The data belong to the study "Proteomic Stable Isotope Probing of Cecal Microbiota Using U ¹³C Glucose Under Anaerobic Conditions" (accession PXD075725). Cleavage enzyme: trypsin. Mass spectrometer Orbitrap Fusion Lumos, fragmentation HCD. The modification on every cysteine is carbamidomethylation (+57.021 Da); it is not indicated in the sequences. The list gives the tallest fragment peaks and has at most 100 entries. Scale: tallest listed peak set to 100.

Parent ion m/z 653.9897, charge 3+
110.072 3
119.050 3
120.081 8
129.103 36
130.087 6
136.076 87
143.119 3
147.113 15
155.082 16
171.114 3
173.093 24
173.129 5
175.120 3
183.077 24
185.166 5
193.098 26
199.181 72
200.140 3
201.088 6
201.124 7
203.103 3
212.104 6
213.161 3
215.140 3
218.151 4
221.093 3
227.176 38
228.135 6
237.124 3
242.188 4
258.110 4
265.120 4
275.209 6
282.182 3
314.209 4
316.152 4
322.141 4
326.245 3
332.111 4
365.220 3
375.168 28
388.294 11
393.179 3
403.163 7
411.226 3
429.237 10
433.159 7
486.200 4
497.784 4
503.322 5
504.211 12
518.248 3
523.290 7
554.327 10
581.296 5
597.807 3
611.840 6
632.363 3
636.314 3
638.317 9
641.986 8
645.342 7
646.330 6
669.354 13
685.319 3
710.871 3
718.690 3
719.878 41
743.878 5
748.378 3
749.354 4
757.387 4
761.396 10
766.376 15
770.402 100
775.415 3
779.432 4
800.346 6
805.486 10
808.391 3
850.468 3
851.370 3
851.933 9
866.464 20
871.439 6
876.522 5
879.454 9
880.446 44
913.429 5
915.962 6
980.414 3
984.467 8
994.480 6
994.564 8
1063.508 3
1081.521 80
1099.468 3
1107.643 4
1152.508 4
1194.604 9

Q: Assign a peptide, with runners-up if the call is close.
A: EAGYTTDDIKSFEDLKK
Conf.: confident, 99%

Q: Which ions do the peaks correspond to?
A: imm F (120.081) | y(1)-H2O (129.103) | y(1)-NH3 (130.087) | imm Y (136.076) | y(1) (147.113) | a(2) (173.093) | b(2)-H2O (183.077) | internal-GY-CO (193.098) | b(2) (201.088) | internal-TT (203.103) | internal-GY (221.093) | internal-YT-CO (237.124) | internal-IK (242.188) | b(3) (258.110) | internal-YT (265.120) | y(2) (275.209) | internal-GYT (322.141) | internal-TDD (332.111) | y(3) (388.294) | internal-AGYT (393.179) | b(4)-H2O (403.163) | internal-TTDD (433.159) | y(8)²⁺ (497.784) | y(4) (503.322) | b(5)-H2O (504.211) | y(9)²⁺ (554.327) | y(10)²⁺ (611.840) | y(5) (632.363) | y(11)²⁺ (669.354) | y(12)-H2O²⁺ (710.871) | y(12)²⁺ (719.878) | y(13)-H2O²⁺ (761.396) | y(13)²⁺ (770.402) | y(6) (779.432) | y(14)²⁺ (851.933) | y(7) (866.464) | y(15)-H2O²⁺ (871.439) | y(15)²⁺ (880.446) | y(16)²⁺ (915.962) | y(8) (994.564) | y(9) (1107.643)

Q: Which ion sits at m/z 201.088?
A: The peak at m/z 201.088 comes from b(2), that is, the first 2 residues (EA), charge 1+.

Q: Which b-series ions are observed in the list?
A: b2 and b3.

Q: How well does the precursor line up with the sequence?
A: We calculate m/z 653.9897, so the error is 0.0 ppm.